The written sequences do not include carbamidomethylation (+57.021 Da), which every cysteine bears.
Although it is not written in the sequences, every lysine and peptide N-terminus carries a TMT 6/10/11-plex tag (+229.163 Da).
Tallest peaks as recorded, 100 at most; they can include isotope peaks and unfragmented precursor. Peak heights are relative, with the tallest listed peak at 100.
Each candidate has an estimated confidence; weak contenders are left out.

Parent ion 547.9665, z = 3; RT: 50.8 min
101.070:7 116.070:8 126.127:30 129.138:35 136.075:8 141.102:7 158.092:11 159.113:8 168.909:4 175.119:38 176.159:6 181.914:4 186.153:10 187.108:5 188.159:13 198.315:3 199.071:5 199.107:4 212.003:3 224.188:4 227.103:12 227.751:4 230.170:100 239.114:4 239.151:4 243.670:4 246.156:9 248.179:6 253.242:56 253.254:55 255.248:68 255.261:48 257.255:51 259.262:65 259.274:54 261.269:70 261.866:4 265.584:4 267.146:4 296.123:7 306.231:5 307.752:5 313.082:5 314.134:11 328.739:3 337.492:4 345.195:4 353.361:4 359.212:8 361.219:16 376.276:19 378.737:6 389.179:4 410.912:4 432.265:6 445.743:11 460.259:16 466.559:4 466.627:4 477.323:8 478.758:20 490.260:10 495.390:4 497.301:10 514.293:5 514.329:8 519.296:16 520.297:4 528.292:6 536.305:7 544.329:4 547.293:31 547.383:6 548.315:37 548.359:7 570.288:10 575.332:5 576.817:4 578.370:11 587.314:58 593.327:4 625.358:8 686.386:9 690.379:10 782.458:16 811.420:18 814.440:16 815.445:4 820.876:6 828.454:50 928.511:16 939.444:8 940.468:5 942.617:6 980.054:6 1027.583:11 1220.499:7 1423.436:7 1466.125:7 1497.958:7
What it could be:
#1 RQQADQVPESVR 0.98
Calculated monoisotopic mass: 1640.8797 Da
Mass error: -1.2 ppm
Explained intensity: 33%
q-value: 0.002
From protein: Vitellogenin (MGAL_10B083961, A0A8B6F3S5)
Organism: Mytilus galloprovincialis
Order taken from the database: R1-Q2, Q3-D5, S10-V11
Marked peaks: 101.070 -> Imm-Q; 126.127 -> reporter; 129.138 -> reporter; 158.092 -> y1-NH3; 175.119 -> y1; 230.170 -> intact tag; 296.123 -> int. PES-H2O; 314.134 -> int. PES; 361.219 -> y3; 478.758 -> b6++; 490.260 -> y4; 497.301 -> b2-NH3; 514.329 -> b2; 528.292 -> b7++; 570.288 -> y5-NH3; 576.817 -> b8++; 587.314 -> y5; 625.358 -> b3-NH3; 686.386 -> y6; 811.420 -> b5-NH3; 814.440 -> y7; 815.445 -> y7 M+1; 828.454 -> b5

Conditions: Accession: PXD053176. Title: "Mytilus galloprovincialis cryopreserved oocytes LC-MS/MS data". Sample organism: Mytilus galloprovincialis. Sample conditions: material: oocytes; multiplexed conditions: seawater control, DMSO 1.5 M, ethylene glycol 1.5 M, each cryoprotectant with flash freezing or monitored slow freezing; fraction: 2. enzyme=trypsin. Mass spectrometer used: LTQ Orbitrap Elite.